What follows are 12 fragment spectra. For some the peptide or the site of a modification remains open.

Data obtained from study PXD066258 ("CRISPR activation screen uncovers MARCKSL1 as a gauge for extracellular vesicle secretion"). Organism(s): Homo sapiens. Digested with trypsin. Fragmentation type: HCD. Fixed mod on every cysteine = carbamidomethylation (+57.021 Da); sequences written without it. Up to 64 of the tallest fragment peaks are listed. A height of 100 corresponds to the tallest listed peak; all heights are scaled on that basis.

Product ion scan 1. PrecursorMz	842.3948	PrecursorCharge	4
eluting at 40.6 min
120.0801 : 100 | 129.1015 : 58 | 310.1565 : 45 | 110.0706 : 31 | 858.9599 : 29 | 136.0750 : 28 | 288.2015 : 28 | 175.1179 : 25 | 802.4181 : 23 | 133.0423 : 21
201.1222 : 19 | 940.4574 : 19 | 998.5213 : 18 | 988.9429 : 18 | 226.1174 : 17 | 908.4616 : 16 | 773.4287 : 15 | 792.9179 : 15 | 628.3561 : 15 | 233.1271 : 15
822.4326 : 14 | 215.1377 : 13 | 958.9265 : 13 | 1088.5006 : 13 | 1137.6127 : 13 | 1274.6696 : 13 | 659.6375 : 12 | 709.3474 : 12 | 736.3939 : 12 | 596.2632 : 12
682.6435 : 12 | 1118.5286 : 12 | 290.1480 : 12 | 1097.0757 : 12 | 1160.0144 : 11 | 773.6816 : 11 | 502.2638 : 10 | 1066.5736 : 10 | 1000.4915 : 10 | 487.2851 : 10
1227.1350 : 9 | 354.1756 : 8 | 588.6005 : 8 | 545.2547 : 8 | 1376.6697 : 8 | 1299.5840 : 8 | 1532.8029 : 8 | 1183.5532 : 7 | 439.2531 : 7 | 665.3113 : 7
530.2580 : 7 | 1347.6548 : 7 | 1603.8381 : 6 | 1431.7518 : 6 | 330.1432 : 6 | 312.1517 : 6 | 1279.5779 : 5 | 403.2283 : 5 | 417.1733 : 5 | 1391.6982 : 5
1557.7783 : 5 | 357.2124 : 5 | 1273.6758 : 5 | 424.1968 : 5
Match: unknown
Observed mass: 3365.550 Da

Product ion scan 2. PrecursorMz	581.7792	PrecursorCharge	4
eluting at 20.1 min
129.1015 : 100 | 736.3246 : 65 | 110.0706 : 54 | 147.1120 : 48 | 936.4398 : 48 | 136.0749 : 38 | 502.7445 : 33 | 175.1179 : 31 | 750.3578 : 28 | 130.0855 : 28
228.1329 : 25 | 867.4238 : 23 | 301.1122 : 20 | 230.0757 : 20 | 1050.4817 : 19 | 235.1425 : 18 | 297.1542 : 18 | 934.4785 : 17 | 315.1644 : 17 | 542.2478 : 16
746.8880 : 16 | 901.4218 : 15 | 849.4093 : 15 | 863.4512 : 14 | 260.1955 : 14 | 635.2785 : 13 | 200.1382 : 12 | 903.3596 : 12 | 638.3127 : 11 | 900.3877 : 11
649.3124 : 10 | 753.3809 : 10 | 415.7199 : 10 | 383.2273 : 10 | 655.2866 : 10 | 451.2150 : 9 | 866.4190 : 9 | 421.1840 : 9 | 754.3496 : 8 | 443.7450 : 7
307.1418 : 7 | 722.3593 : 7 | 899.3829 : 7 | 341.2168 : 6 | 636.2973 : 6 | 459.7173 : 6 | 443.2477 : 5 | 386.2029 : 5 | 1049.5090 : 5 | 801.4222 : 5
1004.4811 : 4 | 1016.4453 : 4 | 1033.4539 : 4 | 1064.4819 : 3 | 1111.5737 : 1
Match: none found
Observed mass: 2323.088 Da

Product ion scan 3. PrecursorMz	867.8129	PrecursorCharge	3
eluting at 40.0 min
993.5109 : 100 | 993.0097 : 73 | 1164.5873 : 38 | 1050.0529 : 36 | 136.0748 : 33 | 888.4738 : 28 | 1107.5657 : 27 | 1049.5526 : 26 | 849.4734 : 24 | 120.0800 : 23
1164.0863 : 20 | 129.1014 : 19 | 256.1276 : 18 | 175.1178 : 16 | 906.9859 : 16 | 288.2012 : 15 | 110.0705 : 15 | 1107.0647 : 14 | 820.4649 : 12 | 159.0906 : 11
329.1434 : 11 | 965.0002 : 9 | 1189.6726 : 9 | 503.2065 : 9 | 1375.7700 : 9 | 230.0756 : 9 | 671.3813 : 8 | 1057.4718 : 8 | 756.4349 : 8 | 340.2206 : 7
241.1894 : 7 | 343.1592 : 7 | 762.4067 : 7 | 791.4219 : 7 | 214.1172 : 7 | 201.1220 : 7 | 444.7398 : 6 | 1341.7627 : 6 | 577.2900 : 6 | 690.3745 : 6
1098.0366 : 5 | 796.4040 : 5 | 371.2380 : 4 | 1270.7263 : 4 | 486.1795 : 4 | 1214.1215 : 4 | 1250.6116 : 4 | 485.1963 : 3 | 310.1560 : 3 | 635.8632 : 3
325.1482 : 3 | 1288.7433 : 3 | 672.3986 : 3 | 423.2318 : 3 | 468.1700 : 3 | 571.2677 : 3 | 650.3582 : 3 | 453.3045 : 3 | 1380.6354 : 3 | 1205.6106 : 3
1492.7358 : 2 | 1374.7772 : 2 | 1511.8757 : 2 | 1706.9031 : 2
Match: unknown
Observed mass: 2600.417 Da

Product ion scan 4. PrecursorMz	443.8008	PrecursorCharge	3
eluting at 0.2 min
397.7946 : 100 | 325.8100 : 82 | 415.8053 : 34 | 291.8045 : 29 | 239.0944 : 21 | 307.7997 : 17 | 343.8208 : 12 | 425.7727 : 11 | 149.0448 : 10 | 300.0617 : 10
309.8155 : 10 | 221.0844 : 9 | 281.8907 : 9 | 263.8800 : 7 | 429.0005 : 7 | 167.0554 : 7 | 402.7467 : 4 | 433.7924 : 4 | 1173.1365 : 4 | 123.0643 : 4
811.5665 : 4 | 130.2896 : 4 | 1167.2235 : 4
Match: no peptide assigned
Observed mass: 1328.381 Da

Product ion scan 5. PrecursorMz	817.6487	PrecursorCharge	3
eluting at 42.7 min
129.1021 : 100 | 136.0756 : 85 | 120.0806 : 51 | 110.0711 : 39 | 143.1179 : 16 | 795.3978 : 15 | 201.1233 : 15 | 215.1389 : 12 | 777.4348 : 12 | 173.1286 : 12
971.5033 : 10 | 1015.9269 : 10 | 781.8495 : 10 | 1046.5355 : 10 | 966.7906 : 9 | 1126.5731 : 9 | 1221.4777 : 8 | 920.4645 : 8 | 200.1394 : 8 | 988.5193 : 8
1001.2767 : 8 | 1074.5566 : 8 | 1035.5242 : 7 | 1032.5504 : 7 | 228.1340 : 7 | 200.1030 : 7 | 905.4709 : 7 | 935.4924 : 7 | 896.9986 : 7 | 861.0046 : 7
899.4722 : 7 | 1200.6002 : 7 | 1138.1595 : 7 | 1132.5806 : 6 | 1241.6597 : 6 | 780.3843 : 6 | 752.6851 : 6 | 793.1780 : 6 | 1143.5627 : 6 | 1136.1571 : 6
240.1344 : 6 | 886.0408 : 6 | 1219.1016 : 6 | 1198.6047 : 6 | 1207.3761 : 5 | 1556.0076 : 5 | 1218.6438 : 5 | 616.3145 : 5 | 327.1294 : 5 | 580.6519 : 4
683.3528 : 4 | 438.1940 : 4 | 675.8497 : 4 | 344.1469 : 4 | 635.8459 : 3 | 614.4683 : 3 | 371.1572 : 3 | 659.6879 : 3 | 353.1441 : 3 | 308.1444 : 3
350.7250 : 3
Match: no reliable match
Observed mass: 2449.924 Da

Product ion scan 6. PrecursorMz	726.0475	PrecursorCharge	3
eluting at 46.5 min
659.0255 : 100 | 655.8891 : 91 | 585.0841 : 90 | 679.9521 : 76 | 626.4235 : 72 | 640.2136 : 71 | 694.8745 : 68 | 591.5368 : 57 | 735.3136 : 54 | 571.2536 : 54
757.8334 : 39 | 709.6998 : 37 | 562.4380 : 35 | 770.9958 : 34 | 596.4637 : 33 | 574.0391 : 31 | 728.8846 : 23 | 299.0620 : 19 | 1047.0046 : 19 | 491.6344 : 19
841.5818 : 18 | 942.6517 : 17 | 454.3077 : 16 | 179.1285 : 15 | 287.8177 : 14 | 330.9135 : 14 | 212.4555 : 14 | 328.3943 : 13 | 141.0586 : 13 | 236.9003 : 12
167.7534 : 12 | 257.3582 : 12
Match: no confident match
Observed mass: 2175.121 Da

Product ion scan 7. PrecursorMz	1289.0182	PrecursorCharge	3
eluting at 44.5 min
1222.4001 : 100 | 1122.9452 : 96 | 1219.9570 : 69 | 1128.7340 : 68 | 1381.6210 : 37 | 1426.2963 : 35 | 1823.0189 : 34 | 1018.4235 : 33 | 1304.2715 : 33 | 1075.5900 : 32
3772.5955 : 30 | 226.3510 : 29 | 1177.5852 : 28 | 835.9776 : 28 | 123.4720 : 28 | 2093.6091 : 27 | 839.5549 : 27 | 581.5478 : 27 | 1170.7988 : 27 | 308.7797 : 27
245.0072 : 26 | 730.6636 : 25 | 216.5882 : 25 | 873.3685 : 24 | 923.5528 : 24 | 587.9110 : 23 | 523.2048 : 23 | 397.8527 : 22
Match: no reliable match
Observed mass: 3864.033 Da

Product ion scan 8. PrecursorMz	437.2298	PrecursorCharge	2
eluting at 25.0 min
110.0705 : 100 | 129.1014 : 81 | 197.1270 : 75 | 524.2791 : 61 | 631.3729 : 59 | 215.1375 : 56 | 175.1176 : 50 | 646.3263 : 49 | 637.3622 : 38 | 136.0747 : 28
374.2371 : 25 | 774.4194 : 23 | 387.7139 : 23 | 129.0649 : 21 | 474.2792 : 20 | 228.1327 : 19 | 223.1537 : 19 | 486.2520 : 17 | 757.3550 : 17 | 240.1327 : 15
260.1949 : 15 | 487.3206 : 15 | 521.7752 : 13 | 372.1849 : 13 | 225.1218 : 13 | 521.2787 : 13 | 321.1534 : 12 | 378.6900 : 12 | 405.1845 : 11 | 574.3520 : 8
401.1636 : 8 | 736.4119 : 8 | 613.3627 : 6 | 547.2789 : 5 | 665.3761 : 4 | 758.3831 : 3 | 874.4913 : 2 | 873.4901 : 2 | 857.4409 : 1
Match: unknown
Observed mass: 872.445 Da

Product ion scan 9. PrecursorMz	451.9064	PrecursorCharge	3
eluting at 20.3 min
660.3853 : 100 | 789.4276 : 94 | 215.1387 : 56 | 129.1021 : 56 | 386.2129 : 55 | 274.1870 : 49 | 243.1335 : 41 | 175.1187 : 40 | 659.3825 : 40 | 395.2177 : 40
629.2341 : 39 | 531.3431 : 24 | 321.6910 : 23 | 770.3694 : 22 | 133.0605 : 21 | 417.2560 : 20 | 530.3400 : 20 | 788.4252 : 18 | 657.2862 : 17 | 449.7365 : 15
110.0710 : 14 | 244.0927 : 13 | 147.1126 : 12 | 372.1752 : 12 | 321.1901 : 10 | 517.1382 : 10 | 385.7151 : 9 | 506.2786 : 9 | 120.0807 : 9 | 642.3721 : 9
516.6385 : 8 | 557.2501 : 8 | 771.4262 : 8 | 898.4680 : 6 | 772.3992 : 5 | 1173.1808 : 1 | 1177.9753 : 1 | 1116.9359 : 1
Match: DQVLKLCANHR, 90%
Modified residues: only the fixed ones
Formula: C56H96N20O17S
Precursor error: -0.7 ppm
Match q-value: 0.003
Observed mass: 1352.697 Da
Ions assigned:
660.3853 : 100 "unassigned" | 789.4276 : 94 "unassigned" | 215.1387 : 56 "unassigned" | 129.1021 : 56 "unassigned" | 386.2129 : 55 "unassigned" | 274.1870 : 49 "unassigned" | 243.1335 : 41 "unassigned" | 175.1187 : 40 "y1" | 659.3825 : 40 "unassigned" | 395.2177 : 40 "unassigned"
629.2341 : 39 "unassigned" | 531.3431 : 24 "unassigned" | 321.6910 : 23 "unassigned" | 770.3694 : 22 "y6" | 133.0605 : 21 "unassigned" | 417.2560 : 20 "unassigned" | 530.3400 : 20 "unassigned" | 788.4252 : 18 "unassigned" | 657.2862 : 17 "y5" | 449.7365 : 15 "y7^2"
110.0710 : 14 "imm(H)" | 244.0927 : 13 "b2" | 147.1126 : 12 "unassigned" | 372.1752 : 12 "unassigned" | 321.1901 : 10 "unassigned" | 517.1382 : 10 "unassigned" | 385.7151 : 9 "unassigned" | 506.2786 : 9 "y8^2" | 120.0807 : 9 "unassigned" | 642.3721 : 9 "unassigned"
516.6385 : 8 "unassigned" | 557.2501 : 8 "unassigned" | 771.4262 : 8 "unassigned" | 898.4680 : 6 "y7" | 772.3992 : 5 "unassigned" | 1173.1808 : 1 "unassigned" | 1177.9753 : 1 "unassigned" | 1116.9359 : 1 "unassigned"

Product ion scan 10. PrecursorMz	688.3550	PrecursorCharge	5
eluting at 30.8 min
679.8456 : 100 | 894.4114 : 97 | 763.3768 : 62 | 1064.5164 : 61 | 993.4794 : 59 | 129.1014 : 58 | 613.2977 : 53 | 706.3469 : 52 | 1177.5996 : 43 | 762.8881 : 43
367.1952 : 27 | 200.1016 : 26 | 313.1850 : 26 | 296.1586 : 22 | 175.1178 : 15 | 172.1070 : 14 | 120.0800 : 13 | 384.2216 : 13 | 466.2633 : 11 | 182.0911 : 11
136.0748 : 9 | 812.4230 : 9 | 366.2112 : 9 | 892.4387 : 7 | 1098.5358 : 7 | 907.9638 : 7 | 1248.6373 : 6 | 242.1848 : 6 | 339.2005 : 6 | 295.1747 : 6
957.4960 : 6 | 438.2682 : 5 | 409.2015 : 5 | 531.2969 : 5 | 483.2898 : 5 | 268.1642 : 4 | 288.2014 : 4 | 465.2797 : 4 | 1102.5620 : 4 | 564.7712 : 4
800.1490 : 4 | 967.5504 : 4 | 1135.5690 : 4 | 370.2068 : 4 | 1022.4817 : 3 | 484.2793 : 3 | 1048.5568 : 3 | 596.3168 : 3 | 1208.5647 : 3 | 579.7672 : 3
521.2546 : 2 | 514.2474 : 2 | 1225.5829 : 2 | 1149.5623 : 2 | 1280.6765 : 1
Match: unidentified
Observed mass: 3436.739 Da

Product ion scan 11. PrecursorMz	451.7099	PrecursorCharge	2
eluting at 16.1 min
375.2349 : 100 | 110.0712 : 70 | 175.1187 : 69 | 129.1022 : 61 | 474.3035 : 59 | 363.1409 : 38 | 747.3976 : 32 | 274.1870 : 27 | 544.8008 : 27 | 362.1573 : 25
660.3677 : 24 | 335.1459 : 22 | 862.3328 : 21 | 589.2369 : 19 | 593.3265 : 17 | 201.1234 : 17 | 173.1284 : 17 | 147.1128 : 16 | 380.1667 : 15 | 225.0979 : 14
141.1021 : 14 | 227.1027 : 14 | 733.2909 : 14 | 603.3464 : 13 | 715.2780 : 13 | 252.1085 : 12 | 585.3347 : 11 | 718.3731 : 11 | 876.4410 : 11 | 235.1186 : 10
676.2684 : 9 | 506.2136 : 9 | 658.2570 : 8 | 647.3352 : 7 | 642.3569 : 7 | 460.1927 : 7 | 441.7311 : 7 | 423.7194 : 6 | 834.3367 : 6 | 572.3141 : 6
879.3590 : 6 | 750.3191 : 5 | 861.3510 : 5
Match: no peptide assigned
Observed mass: 901.405 Da

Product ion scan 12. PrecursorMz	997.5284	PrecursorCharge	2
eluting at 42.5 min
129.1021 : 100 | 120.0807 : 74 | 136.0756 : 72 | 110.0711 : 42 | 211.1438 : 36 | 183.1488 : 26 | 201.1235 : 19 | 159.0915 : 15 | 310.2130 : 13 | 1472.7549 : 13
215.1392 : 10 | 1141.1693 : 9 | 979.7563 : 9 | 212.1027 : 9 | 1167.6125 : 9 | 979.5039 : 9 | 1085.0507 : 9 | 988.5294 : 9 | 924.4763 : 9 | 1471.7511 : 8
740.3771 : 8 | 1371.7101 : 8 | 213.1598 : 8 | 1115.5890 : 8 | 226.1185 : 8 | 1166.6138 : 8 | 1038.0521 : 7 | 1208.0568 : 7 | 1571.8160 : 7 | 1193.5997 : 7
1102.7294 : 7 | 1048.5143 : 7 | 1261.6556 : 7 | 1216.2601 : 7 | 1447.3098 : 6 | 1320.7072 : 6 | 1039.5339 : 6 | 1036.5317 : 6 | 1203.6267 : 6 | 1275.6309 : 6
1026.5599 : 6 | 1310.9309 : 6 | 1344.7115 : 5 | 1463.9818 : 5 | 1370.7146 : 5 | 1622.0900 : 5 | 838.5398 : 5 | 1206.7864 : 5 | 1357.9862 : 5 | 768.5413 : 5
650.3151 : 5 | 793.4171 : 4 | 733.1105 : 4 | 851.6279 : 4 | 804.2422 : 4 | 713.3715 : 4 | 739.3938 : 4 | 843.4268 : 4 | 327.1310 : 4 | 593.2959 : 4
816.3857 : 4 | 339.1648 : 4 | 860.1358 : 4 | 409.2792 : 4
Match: unassigned
Observed mass: 1993.042 Da